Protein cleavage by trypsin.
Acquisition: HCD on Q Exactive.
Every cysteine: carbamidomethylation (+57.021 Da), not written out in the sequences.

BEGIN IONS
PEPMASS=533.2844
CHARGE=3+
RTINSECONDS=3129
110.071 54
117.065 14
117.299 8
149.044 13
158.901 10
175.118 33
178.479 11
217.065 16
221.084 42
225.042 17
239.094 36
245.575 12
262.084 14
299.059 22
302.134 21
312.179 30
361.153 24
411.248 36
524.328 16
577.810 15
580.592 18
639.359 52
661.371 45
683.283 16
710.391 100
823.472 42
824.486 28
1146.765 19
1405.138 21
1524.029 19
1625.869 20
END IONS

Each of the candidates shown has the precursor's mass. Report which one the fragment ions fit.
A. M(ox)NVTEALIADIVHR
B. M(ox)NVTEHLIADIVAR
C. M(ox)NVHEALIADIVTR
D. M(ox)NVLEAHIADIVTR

A fits best.

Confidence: 99%
Fragment ions:
m/z 175.12: y1 +R
m/z 312.18: y2 +H
m/z 411.25: y3 +V
m/z 524.33: y4 +I
m/z 639.36: y5 +D
m/z 710.39: y6 +A
m/z 823.47: y7 +I
m/z 262.08: b2 +M(ox)N
m/z 361.15: b3 +V
m/z 302.13: TEA internal
m/z 110.07: imm H